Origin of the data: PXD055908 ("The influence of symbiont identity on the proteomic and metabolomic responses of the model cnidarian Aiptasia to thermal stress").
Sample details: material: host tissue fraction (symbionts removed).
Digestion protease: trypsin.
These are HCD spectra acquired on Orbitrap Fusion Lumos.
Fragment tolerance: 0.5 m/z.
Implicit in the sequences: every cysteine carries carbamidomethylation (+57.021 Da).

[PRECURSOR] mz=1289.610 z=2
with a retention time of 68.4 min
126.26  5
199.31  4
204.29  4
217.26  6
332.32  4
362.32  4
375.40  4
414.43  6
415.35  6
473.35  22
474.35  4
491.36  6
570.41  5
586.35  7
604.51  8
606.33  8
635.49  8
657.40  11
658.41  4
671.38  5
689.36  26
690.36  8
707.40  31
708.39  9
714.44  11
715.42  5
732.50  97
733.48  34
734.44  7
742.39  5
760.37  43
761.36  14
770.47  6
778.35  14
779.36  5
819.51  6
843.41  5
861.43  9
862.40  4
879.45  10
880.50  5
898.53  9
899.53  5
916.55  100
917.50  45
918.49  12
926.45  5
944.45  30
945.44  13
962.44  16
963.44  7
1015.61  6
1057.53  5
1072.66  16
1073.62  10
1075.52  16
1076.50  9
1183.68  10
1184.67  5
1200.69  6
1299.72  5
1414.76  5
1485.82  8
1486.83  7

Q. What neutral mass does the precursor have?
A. Evaluating 2 × (m/z − 1.00728) gives 2577.205 Da.

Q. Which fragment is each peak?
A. [(375.40, "y3 +DLK"), (635.49, "y5 +PY"), (732.50, "y6 +P"), (819.51, "y7 +S"), (916.55, "y8 +P"), (1015.61, "y9 +V"), (1072.66, "y10 +G"), (1200.69, "y11 +Q"), (1299.72, "y12 +V"), (1414.76, "y13 +D"), (1485.82, "y14 +A"), (362.32, "b3 +[-17.0265]-QYS"), (491.36, "b4 +E"), (606.33, "b5 +D"), (707.40, "b6 +T"), (778.35, "b7 +A"), (879.45, "b8 +T"), (714.44, "y6-H2O"), (898.53, "y8-H2O"), (1183.68, "y11-NH3"), (473.35, "b4-H2O"), (689.36, "b6-H2O"), (760.37, "b7-H2O"), (861.43, "b8-H2O"), (962.44, "b9-H2O"), (1075.52, "b10-H2O"), (708.39, "b6 isotope"), (733.48, "y6 isotope"), (779.36, "b7 isotope"), (880.50, "b8 isotope"), (917.50, "y8 isotope"), (1073.62, "y10 isotope"), (1184.67, "y11-NH3 isotope"), (1486.83, "y14 isotope")]

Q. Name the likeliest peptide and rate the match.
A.
1. [-17.0265]-QYSEDTATTIADVQGVPSPPYDLK [0.99]